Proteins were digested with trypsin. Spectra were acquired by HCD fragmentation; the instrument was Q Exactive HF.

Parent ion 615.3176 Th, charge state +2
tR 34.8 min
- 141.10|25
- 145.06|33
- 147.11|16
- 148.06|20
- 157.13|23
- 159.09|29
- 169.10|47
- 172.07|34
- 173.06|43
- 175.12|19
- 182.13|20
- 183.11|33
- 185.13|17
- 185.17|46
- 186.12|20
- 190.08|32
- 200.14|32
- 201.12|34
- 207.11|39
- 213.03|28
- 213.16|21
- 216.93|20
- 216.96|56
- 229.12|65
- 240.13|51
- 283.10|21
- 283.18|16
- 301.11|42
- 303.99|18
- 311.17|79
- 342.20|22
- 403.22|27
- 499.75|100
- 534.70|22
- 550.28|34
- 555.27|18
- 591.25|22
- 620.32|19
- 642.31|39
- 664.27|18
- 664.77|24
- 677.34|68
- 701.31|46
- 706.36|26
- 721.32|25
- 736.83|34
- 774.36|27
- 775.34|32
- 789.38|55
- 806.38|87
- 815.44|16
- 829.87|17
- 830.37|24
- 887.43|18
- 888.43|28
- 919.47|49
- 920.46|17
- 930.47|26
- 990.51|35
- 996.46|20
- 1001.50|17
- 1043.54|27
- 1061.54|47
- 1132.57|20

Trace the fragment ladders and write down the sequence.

The precursor's neutral mass is 1228.621 Da, given m/z 615.3176 and charge 2+.

y ions, from the C-terminus, starting at water plus a proton (19.018):
y1 175.12: +156.10 = R
y(n) 620.32: +445.20 = a gap, not read here
y(n) 677.34: +57.02 = G
y(n) 806.38: +129.04 = E
y(n) 919.47: +113.09 = L/I
y(n) 990.51: +71.04 = A
y(n) 1061.54: +71.03 = A
y(n) 1132.57: +71.03 = A
The gap from the last y ion to the whole peptide (MH+) is 97.06, which corresponds to P

b-ion series, N-terminus onward, starting at 1.007 (a proton):
b2 169.10: +168.09 = possibly A + P
b3 240.13: +71.03 = A
b4 311.17: +71.04 = A

So far the sequence reads PAAALEG[gap 445.20]R, with masses in place of the unread parts. Each L may be isoleucine.

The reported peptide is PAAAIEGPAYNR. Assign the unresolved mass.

PAYN accounts for the 445.20 gap (calc. 445.196).
Calculated mass 1228.620 Da; observed 1228.621 Da.

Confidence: confident, 99%
Labelled peaks:
141.10	a2
169.10	b2
175.12	y1
240.13	b3
283.18	a4
311.17	b4
620.32	y5
677.34	y6
806.38	y7
919.47	y8
990.51	y9
1061.54	y10
1132.57	y11